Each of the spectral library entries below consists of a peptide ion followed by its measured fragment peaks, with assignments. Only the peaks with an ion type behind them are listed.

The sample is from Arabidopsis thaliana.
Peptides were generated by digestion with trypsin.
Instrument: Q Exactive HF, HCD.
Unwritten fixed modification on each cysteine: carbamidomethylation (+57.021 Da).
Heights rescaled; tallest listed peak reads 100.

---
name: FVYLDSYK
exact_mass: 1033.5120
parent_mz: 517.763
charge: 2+
peaks:
  - [120.081, 100, "F immonium"]
  - [129.102, 14, "y1-18"]
  - [130.086, 6, "y1-17"]
  - [136.076, 50, "Y immonium"]
  - [147.113, 18, "y1"]
  - [219.149, 60, "a2"]
  - [247.143, 15, "b2"]
  - [310.175, 4, "y2"]
  - [397.210, 7, "y3"]
  - [512.236, 5, "y4"]
  - [625.314, 6, "y5"]
  - [788.385, 57, "y6"]
  - [887.451, 5, "y7"]
Certainty: 99%

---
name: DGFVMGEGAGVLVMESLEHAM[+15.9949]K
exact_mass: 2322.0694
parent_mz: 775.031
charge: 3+
peaks:
  - [120.081, 100, "F immonium"]
  - [129.103, 3, "y1-18"]
  - [130.086, 3, "y1-17"]
  - [147.113, 13, "y1"]
  - [201.124, 18, "internal-SL"]
  - [213.160, 5, "internal-VL"]
  - [292.130, 9, "a3"]
  - [320.124, 75, "b3"]
  - [391.197, 3, "a4"]
  - [419.192, 21, "b4"]
  - [502.247, 5, "y4"]
  - [794.398, 10, "y15^2"]
  - [831.400, 5, "y7"]
  - [887.432, 11, "y17^2"]
  - [952.950, 9, "y18^2"]
  - [960.445, 4, "y8"]
  - [1091.487, 13, "y9"]
  - [1190.556, 14, "y10"]
  - [1239.646, 4, "y11-64"]
  - [1303.649, 15, "y11"]
Certainty: 99%